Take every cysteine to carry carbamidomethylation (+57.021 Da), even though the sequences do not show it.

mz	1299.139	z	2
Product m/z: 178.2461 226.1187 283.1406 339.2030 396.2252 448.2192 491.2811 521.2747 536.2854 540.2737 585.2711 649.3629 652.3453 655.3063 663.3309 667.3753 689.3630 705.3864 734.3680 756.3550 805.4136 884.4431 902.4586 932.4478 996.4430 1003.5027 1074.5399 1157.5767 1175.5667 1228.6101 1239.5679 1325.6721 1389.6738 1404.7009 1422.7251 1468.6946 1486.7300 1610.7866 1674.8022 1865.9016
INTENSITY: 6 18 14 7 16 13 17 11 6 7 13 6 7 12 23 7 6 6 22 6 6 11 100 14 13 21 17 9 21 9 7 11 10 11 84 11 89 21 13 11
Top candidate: ASLGPQLGAQGMPPAM(ox)ATPAAGDKDTK, toss-up, 60% or ASIGPQLGAQGMPPAM(ox)ATPAAGDKDTK, long shot, 30%
The sequence fits with Ile and with Leu.
Assignments (best match): y(9) = 902.4586, y(15) = 1486.7300, y(15)-CH4SO = 1422.7251, y(6) = 663.3309, y(7) = 734.3680, y(10) = 1003.5027, y(17)-CH4SO = 1610.7866, b(25)^2+ = 1175.5667, PQ internal = 226.1187, y(4) = 491.2811, y(11) = 1074.5399, LGPQ internal = 396.2252, GPQ internal = 283.1406, PPAM(ox)AT internal = 585.2711, y(17) = 1674.8022, y(15)-H2O = 1468.6946, y(9)-H2O = 884.4431, y(14)-CH4SO = 1325.6721, y(14) = 1389.6738, y(12)-CH4SO = 1157.5767, y(13)-CH4SO = 1228.6101, PQL internal = 339.2030, b(7) = 667.3753, b(7)-H2O = 649.3629, b(6)-H2O = 536.2854, y(8) = 805.4136

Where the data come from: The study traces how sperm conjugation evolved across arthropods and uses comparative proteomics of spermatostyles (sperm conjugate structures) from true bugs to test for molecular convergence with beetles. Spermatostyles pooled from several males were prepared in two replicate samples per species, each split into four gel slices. Sample details: organism: Cuerna striata; material: spermatostyles (pooled from several males); extract: SDS-PAGE gel slice, in-gel tryptic digest; fraction: gel slice 3. The peptides result from digestion with trypsin. For these measurements the instrument was Orbitrap Fusion Lumos.